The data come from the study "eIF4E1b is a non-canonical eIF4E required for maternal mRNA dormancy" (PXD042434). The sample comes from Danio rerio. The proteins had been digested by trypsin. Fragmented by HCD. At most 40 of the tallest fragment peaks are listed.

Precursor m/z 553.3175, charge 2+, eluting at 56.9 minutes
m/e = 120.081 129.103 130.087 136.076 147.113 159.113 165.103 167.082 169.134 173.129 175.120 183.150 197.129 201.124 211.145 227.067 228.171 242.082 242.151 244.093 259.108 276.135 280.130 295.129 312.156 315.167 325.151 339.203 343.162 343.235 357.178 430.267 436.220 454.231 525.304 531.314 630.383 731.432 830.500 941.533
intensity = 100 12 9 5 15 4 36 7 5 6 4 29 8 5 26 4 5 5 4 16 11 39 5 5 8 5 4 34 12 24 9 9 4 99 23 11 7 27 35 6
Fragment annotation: 120.081 imm(F), 129.103 y1-H2O, 130.087 y1-NH3, 147.113 y1, 169.134 internal PV-CO, 173.129 internal VT-CO, 197.129 internal PV, 201.124 internal VT, 228.171 y2-H2O, 259.108 b2-NH3, 276.135 b2, 343.235 y3, 430.267 y4, 531.314 y5, 630.383 y6, 731.432 y7, 830.500 y8, 941.533 y9-NH3
Suggested sequence: FQVTVTSPVK 99%
Elemental formula: C51H84N12O15 | Explained intensity: 49% | Taxon: Danio rerio | Neutral mass: 1104.620 Da | Termini: one end was not made by the enzyme